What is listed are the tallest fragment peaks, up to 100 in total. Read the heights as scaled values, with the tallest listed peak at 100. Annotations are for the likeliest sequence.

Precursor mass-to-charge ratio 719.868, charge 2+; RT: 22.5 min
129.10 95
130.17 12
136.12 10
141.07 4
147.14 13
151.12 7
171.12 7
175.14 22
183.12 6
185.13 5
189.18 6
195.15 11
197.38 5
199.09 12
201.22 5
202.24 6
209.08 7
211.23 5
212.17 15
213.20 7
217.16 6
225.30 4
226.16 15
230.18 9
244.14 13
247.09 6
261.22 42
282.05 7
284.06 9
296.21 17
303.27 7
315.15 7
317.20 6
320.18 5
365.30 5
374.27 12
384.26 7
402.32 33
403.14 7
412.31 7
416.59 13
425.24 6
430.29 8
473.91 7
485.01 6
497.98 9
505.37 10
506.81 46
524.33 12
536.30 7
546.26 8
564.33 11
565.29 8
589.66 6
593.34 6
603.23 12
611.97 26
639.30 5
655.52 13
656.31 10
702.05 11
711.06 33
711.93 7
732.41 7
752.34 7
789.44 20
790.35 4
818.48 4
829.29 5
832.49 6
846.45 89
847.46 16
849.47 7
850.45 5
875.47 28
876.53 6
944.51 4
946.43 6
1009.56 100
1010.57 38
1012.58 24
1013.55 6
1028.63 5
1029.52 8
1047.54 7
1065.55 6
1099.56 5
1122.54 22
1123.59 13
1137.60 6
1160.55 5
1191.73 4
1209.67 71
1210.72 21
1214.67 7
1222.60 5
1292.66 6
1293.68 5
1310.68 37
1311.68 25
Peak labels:
- 136.12: imm Y
- 175.14: y1+
- 202.24: a2+
- 212.17: b2-H2O+
- 230.18: b2+
- 303.27: y2+
- 317.20: b3+
- 384.26: y3-H2O+
- 402.32: y3+
- 403.14: y3+ 13C
- 412.31: b4-H2O+
- 430.29: b4+
- 505.37: y9++
- 593.34: b5+
- 711.06: parent-H2O++
- 732.41: y6+
- 789.44: y7+
- 790.35: y7+ 13C
- 846.45: y8+
- 847.46: y8+ 13C
- 1009.56: y9+
- 1010.57: y9+ 13C
- 1122.54: y10+
- 1123.59: y10+ 13C
- 1209.67: y11+
- 1210.72: y11+ 13C
- 1292.66: y12-H2O+
- 1310.68: y12+
- 1311.68: y12+ 13C
Leading candidate: KTSIYGGSNEVQR
Certainty: very high
Elemental formula: C60H99N19O22
Theoretical neutral mass: 1437.7212 Da
From protein: Acyl-CoA dehydrogenase (MSMEI_6339, I7FN87)
Residues the ladder does not order: S8-E10

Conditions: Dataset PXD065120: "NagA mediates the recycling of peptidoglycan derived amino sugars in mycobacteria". Species of origin: Mycolicibacterium smegmatis. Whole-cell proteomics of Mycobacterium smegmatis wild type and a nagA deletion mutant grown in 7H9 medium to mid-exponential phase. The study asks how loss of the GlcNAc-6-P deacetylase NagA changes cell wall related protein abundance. Sample conditions: material: whole cells; medium: Middlebrook 7H9; time: mid-exponential phase (OD600 0.8); genotype: nagA deletion mutant. The digesting enzyme was trypsin. MS/MS acquired on Orbitrap Fusion. Fragments were measured at unit resolution, so match them within 0.5 m/z.